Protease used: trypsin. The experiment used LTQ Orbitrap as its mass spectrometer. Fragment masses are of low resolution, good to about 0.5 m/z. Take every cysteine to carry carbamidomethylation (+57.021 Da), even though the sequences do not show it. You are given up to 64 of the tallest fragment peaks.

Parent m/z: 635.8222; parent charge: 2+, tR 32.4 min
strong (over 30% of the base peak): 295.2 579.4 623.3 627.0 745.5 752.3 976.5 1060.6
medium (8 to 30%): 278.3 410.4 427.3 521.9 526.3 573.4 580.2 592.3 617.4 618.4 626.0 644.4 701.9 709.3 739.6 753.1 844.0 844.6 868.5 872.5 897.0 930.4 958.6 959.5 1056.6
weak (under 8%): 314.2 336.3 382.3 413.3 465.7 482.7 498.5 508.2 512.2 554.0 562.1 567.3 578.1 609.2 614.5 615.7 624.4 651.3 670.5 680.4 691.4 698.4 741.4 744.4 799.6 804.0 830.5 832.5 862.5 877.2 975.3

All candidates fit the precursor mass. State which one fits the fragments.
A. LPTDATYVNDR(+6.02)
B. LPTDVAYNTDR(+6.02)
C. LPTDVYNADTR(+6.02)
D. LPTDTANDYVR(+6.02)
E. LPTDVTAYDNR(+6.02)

E, peptide LPTDVTAYDNR(+6.02). The matched b and y ions number 9 for A, 8 for B, 7 for C, 6 for D and 14 for E.

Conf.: 0.99
Annotation: y2-NH3+ (278.3) | y2+ (295.2) | y3+ (410.4) | b4+ (427.3) | y9-H2O++ (521.9) | b5+ (526.3) | y4+ (573.4) | y10++ (579.4) | precursor-H2O++ (627.0) | y5+ (644.4) | a7+ (670.5) | b7+ (698.4) | y6+ (745.5) | y7+ (844.6) | b9-H2O+ (958.6) | y8+ (959.5) | b9+ (976.5) | y9+ (1060.6)